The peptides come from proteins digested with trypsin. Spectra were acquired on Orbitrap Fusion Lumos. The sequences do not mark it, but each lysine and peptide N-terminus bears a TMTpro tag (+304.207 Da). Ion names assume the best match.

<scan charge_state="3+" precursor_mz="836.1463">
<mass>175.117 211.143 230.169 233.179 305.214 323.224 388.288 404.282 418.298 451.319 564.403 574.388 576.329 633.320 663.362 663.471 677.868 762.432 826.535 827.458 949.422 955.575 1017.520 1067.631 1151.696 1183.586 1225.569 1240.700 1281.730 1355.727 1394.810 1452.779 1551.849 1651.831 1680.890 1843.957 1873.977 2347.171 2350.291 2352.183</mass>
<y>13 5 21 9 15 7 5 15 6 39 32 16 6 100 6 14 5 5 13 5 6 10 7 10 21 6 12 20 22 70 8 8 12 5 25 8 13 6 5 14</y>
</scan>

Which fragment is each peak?
y1 at 451.319, y2 at 564.403, y3 at 663.471, y4 at 826.535, y5 at 955.575, y7 at 1151.696, b6 at 1240.700, b7 at 1355.727, b8 at 1452.779, b9 at 1551.849, b10 at 1680.890, b11 at 1843.957, whole tag at 305.214

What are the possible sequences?
GKETTDDPVEYVLK (99%)

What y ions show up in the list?
y1, y2, y3, y4, y5 and y7.

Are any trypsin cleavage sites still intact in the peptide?
1, after K2.

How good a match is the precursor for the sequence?
m/z (calc) = 836.1455; error = +0.9 ppm.

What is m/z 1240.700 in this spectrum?
You are looking at b6 at m/z 1240.700, which corresponds to the first 6 residues (GKETTD), charge 1+.